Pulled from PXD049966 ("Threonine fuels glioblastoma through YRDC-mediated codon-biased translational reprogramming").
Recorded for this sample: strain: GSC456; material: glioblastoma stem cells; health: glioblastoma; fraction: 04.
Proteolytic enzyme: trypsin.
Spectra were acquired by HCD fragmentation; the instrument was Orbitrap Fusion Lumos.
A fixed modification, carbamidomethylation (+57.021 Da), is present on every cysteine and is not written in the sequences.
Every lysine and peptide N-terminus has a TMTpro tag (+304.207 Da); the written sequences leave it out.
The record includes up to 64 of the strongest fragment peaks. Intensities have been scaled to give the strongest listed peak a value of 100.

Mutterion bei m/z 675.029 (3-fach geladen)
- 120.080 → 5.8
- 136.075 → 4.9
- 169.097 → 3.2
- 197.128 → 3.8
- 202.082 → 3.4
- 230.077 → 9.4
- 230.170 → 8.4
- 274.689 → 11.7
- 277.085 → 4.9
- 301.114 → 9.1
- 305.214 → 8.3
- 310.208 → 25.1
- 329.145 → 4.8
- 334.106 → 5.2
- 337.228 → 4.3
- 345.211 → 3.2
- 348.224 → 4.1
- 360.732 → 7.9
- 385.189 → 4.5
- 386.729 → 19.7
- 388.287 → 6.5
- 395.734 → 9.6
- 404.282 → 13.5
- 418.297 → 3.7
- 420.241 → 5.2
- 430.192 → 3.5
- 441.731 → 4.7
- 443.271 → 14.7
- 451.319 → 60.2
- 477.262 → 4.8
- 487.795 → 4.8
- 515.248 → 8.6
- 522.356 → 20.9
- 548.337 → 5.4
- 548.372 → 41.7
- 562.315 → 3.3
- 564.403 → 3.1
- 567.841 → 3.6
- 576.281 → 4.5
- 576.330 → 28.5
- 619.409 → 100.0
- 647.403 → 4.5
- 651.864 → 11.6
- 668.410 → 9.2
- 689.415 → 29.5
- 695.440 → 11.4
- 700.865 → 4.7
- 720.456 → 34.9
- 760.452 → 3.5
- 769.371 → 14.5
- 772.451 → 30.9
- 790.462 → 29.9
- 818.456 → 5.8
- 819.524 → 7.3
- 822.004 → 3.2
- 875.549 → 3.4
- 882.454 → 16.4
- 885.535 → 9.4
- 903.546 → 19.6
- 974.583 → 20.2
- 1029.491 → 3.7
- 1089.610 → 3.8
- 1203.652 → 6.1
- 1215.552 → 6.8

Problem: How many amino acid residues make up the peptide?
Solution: Its length is 12 residues.

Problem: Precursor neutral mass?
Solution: In daltons, 2022.065, from (m/z − 1.00728) × 3.

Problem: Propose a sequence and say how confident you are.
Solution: TTM[+15.9949]DLM[+15.9949]EGIFPK
Posterior probability: 0.99

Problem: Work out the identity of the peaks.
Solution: 451.319 -> y1 +K | 548.372 -> y2 +P | 274.689 -> y2^2 | 695.440 -> y3 +F | 348.224 -> y3^2 | 769.371 -> b4 | 882.454 -> b5 +L | 1029.491 -> b6 +M[+15.9949] | 1215.552 -> b8 +EG | 562.315 -> y7-H2O^2 | 818.456 -> b5-CH4SO | 334.106 -> internal M[+15.9949]EG | 120.080 -> F immonium | 305.214 -> cleaved tag

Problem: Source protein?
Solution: Protein Shroom2 (SHROOM2, Q13796), residues 1342 to 1353.

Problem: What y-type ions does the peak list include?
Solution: y1, y2 and y3.